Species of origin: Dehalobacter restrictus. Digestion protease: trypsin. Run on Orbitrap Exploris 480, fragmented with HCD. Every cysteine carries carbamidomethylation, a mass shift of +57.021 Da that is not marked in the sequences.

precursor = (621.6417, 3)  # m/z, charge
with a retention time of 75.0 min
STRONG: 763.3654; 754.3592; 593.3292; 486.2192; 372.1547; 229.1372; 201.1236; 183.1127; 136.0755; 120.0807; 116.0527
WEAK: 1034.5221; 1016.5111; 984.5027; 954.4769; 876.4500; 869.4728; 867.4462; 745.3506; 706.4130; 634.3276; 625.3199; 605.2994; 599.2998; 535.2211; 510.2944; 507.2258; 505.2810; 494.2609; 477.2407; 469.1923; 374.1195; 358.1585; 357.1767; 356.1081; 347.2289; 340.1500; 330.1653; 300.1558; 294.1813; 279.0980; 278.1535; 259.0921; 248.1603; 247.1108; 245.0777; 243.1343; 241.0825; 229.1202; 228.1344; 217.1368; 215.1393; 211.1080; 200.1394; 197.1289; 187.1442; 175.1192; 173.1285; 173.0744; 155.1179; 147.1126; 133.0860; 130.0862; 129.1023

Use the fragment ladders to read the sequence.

The 3+ precursor ion, m/z 621.6417, has neutral mass 1861.903 Da.

y series, read from the C-terminus, starting from water plus a proton (19.018):
y1 147.1126: +128.0948 = K
y2 248.1603: +101.0477 = T
y3 347.2289: +99.0686 = V
y4 510.2944: +163.0655 = Y
y5 625.3199: +115.0255 = D
y6 754.3592: +129.0393 = E
y7 867.4462: +113.0870 = L/I
y8 954.4769: +87.0307 = S
Taking the last y ion from MH+ leaves 908.43 = residues not identified by this step

The b series goes from the N-terminus, and its starting value is a proton (1.007):
b2 228.1344: +227.1271 = a gap consistent with A + R, or L/I + N, or Q + V
b3 357.1767: +129.0423 = E
b4 486.2192: +129.0425 = E
b5 599.2998: +113.0806 = L/I

Given the precursor mass, the b ion at 599.2998 and the y ion at 954.4769 break bonds that are 310.14 apart: a gap consistent with F + Y

That gives (227.1271 Da)EEL(310.14 Da)SLEDYVTK; these steps do not settle the rest. L = Leu or Ile.

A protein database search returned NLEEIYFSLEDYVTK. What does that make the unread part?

NL accounts for the 227.1271 gap (calc. 227.127).
YF accounts for the 310.14 gap (calc. 310.132).
The peptide's calculated mass is 1861.899 Da.

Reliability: confident, 99%
Fragment ions: 147.11 -> y1; 248.16 -> y2; 347.23 -> y3; 510.29 -> y4; 625.32 -> y5; 754.36 -> y6; 867.45 -> y7; 954.48 -> y8; 228.13 -> b2; 357.18 -> b3; 486.22 -> b4; 599.30 -> b5; 129.10 -> y1-H2O; 130.09 -> y1-NH3; 211.11 -> b2-NH3; 340.15 -> b3-NH3; 469.19 -> b4-NH3; 200.14 -> a2; 173.13 -> int(SL-CO); 183.11 -> int(SL-H2O); 201.12 -> int(SL); 215.14 -> int(LE-CO); 241.08 -> int(EE-H2O); 243.13 -> int(LE); 245.08 -> int(ED); 259.09 -> int(EE); 279.10 -> int(DY); 330.17 -> int(SLE); 358.16 -> int(LED); 120.08 -> imm F; 136.08 -> imm Y